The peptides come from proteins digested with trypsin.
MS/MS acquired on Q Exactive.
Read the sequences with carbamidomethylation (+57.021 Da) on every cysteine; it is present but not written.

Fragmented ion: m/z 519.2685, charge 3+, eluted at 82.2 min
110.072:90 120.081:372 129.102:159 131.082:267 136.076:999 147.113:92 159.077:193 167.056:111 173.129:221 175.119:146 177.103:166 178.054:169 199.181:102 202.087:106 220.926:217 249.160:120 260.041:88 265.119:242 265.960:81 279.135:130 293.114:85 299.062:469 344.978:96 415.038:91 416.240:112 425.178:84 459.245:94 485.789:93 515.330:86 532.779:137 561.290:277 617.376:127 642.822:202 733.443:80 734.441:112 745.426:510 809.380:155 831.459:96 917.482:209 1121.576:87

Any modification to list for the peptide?
No reportable modification.

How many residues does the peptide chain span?
14 residues long.

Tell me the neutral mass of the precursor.
Multiplying (m/z − 1.00728) by 3 gives a neutral mass of 1554.784 Da.

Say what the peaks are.
147.113 y1, 617.376 y5, 917.482 y8, 459.245 y8++, 532.779 y9++, 1121.576 y10, 561.290 y10++, 642.822 y11++, 159.077 b2, 129.102 y1-H2O, 131.082 a2, 120.081 Imm-F, 136.076 Imm-Y

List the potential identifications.
1) SAIYGFGDQSNLRK (99%)

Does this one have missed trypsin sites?
The peptide has 1, after R13.

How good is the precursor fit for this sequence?
theoretical_mz=519.2670; error=+3.0 ppm.

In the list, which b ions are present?
b2.